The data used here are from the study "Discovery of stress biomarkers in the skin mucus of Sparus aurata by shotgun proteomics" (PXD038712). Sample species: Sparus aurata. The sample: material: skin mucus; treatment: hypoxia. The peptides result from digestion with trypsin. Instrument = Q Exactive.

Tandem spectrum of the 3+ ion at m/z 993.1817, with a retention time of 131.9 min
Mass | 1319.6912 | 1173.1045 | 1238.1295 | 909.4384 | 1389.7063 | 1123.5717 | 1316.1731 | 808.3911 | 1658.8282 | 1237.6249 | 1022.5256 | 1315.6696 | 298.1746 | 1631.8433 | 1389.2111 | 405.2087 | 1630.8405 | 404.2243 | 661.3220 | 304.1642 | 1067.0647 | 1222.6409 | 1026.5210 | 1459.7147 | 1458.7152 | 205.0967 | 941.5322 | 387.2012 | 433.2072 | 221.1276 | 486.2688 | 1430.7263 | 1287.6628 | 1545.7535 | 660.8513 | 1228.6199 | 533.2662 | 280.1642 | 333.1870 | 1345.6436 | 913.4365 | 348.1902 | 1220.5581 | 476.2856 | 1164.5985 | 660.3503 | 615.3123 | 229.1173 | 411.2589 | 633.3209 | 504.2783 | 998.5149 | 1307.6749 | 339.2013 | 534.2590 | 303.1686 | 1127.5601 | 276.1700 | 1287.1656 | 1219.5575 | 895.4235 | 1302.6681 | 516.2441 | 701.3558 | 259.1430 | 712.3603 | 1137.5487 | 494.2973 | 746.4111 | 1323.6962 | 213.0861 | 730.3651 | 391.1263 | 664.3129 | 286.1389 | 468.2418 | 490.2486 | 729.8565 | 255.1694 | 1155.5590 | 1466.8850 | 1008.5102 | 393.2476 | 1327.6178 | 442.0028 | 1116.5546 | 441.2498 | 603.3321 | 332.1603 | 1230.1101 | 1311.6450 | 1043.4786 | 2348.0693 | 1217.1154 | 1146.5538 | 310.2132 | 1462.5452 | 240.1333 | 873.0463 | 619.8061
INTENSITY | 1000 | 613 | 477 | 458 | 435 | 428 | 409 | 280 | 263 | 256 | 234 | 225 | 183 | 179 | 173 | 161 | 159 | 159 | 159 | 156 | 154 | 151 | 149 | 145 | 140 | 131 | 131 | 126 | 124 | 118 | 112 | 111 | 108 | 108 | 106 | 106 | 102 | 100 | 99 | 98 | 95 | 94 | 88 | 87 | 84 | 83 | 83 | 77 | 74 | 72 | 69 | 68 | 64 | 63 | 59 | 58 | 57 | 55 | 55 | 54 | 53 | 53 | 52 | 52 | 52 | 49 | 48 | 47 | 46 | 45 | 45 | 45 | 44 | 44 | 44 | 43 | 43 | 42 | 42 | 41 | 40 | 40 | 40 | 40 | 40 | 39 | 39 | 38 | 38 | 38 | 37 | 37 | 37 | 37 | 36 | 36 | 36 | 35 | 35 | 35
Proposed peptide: TVFGVEPDLTREGGSIPVTLTFQEATGR (very strong)
Molecular formula: C131H209N35O44
Bonds covered: 20 of 27
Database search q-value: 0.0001
Taxon: Sparus aurata
Precursor neutral mass: 2976.523 Da
Order not fixed by the main ion series: T1-V2, L9-G13, T26-R28
Fragment ions: y3 at 333.19 | y4 at 404.22 | y5 at 533.27 | y6 at 661.32 | y7 at 808.39 | y8 at 909.44 | y9 at 1022.53 | y10 at 1123.57 | y11 at 1222.64 | y12 at 1319.69 | y12²⁺ at 660.35 | y20²⁺ at 1067.06 | y22²⁺ at 1173.10 | y23²⁺ at 1237.62 | y24²⁺ at 1287.17 | y25²⁺ at 1315.67 | y26²⁺ at 1389.21 | b3 at 348.19 | b4 at 405.21 | b5 at 504.28 | b6 at 633.32 | b7 at 730.37 | b13²⁺ at 701.36 | b14 at 1458.72 | b14²⁺ at 729.86 | b15 at 1545.75 | b16 at 1658.83 | b24²⁺ at 1287.66 | y5-NH3 at 516.24 | y12-NH3 at 1302.67 | y22-NH3²⁺ at 1164.60 | y23-H2O²⁺ at 1228.62 | b4-H2O at 387.20 | b5-H2O at 486.27 | b6-H2O at 615.31 | b7-H2O at 712.36 | b20-NH3²⁺ at 1026.52 | a5 at 476.29 | a14 at 1430.73 | a16 at 1630.84 | int FG at 205.10 | int PD at 213.09 | int VE at 229.12 | int SIP-H2O at 280.16 | int GVE at 286.14 | int SIP at 298.17 | int VFG at 304.16 | int IPV at 310.21 | int IPVT at 411.26 | int FGVE at 433.21 | y12²⁺ M+1 at 660.85 | y23²⁺ M+1 at 1238.13 | y25²⁺ M+1 at 1316.17 | y26²⁺ M+1 at 1389.71 | b14 M+1 at 1459.71 | a16 M+1 at 1631.84